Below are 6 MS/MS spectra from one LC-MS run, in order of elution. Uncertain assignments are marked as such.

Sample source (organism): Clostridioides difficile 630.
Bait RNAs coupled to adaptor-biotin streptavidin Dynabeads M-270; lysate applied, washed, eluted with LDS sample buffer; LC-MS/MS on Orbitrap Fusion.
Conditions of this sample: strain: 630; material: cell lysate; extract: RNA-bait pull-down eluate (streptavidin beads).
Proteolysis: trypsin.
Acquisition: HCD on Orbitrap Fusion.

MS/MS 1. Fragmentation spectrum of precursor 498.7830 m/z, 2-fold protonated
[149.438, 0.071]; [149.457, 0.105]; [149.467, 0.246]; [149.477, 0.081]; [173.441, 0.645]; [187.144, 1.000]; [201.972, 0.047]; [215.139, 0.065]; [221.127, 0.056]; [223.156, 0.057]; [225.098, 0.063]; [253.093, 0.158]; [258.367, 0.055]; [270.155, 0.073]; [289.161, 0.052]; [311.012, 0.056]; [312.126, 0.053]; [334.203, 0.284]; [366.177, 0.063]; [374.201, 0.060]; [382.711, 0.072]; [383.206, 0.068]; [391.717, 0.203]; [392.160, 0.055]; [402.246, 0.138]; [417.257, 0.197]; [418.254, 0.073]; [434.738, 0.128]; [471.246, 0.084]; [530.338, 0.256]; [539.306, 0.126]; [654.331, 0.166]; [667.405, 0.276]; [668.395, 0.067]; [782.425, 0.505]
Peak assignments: 187.14 a2, 215.14 b2, 225.10 int. DH-CO, 253.09 int. DH, 334.20 y5^2, 366.18 int. IDH, 382.71 y6-H2O^2, 383.21 y6-NH3^2, 391.72 y6^2, 417.26 y3, 530.34 y4, 667.41 y5, 782.43 y6
Matches:
1. TIDHINRK	75%
2. something else	25%

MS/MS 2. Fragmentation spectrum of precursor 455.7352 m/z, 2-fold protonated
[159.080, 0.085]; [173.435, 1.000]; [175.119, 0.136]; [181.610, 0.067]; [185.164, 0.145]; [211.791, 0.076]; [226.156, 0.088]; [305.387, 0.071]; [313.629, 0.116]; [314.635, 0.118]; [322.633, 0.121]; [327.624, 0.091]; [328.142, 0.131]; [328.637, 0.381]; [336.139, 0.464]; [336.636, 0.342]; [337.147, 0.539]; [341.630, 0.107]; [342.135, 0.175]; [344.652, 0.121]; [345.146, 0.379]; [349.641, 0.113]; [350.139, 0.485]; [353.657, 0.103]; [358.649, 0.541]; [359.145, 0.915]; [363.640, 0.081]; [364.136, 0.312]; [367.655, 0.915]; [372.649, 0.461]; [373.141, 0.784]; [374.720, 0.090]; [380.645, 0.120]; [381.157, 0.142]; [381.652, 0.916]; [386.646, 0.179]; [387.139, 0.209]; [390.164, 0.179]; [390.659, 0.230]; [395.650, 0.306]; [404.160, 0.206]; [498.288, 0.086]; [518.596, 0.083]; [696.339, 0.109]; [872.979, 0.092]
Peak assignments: none made
Matches: none found

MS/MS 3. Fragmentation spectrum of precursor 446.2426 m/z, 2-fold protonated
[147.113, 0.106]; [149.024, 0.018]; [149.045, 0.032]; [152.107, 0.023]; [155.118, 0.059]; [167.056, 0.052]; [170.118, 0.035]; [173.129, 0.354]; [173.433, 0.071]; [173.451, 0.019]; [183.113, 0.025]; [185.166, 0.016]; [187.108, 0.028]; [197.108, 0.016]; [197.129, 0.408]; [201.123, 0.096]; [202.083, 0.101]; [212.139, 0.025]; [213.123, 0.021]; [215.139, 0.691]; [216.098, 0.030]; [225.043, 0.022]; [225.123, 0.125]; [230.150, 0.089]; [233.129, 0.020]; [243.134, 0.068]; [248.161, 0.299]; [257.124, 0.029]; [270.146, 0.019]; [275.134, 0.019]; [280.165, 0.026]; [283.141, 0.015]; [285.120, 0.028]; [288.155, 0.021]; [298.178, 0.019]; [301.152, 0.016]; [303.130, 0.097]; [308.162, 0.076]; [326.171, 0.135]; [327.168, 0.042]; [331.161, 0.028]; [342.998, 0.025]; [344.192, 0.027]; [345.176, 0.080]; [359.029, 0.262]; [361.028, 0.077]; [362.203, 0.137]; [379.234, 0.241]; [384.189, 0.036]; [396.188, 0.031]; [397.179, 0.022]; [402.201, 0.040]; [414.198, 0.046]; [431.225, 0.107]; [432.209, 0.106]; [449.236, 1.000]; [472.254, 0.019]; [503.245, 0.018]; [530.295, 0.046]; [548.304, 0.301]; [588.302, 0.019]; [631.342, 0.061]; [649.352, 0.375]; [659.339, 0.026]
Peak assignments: 147.11 y1, 173.13 int. TV-CO, 183.11 int. TV-H2O, 187.11 int. VS, 201.12 int. TV, 202.08 int. SN, 215.14 a2, 216.10 int. NT, 225.12 y4^2, 230.15 y2-H2O, 243.13 b2, 248.16 y2, 270.15 int. TVS-H2O, 283.14 int. VSN-H2O, 285.12 int. SNT-H2O, 288.16 int. TVS, 301.15 int. VSN, 303.13 int. SNT, 326.17 b3-H2O, 344.19 y3-H2O, 345.18 y3-NH3, 362.20 y3, 402.20 int. TVSN, 431.23 y4-H2O, 432.21 y4-NH3, 449.24 y4, 530.30 y5-H2O, 548.30 y5, 631.34 y6-H2O, 649.35 y6
Matches:
1. ELTVSNTK	98%
Formula: C37H66N10O15; Species: Clostridioides difficile

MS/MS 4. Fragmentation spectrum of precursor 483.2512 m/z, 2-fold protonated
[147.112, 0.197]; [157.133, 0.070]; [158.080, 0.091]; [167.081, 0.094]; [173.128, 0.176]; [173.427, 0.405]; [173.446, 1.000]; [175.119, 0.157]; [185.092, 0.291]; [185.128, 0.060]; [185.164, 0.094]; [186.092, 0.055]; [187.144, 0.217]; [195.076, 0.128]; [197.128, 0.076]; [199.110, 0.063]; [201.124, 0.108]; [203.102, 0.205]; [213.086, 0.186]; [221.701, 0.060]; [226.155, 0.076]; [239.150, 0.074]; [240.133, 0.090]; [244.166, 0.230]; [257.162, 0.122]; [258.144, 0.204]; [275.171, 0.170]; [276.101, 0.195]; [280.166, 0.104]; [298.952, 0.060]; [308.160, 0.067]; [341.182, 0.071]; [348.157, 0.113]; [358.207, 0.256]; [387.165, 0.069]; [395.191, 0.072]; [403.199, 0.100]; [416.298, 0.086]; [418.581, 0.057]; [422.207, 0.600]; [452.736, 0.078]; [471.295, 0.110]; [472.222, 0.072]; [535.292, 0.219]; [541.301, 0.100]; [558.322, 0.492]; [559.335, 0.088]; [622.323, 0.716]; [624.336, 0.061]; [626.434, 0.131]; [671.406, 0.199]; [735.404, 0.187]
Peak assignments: 147.11 y1, 203.10 a2, 213.09 b2-H2O, 257.16 y2-H2O, 258.14 y2-NH3, 275.17 y2, 348.16 int. SIM[+15.9949], 358.21 y3-CH4SO, 422.21 y3, 471.30 y4-CH4SO, 535.29 y4, 558.32 y5-CH4SO, 622.32 y5, 671.41 y6-CH4SO, 735.40 y6
Matches:
1. ETLSIM[+15.9949]QK	95%
Formula: C40H72N10O15S; Species: Clostridioides difficile

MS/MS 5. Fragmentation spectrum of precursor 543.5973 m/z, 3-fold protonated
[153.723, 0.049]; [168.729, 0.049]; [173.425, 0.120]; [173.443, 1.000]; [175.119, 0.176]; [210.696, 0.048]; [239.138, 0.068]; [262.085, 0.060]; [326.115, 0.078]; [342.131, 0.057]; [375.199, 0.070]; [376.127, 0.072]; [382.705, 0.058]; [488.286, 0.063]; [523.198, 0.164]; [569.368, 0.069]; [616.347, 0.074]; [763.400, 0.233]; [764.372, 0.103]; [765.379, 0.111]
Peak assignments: 262.09 b2, 376.13 b3, 523.20 b4, 763.40 y6
Matches:
1. M[+15.9949]NNFPFVPEDKFK	80%
2. something else	20%

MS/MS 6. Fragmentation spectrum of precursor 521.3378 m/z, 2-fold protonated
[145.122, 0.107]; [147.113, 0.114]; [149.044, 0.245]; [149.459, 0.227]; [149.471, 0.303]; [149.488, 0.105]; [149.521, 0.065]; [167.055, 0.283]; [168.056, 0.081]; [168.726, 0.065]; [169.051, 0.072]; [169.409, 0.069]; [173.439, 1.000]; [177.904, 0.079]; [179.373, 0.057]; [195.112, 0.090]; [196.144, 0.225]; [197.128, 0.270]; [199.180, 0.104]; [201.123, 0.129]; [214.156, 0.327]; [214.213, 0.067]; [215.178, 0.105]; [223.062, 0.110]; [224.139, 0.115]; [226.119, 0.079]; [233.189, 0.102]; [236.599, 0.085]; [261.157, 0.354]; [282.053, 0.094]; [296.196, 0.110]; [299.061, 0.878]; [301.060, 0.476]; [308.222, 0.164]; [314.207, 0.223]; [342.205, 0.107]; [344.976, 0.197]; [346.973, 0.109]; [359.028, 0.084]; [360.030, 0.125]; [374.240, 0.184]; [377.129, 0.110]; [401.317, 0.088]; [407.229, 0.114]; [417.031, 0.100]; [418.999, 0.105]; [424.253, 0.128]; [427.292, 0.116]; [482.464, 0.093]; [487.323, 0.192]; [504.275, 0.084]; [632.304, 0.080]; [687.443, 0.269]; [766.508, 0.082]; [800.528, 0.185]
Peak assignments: 147.11 y1, 214.16 a2, 224.14 b2-H2O, 261.16 y2, 374.24 y3, 424.25 b4-H2O, 487.32 y4, 687.44 y6, 800.53 y7
Matches:
1. QIISILLNK	95%
Formula: C48H88N12O13; Species: Clostridioides difficile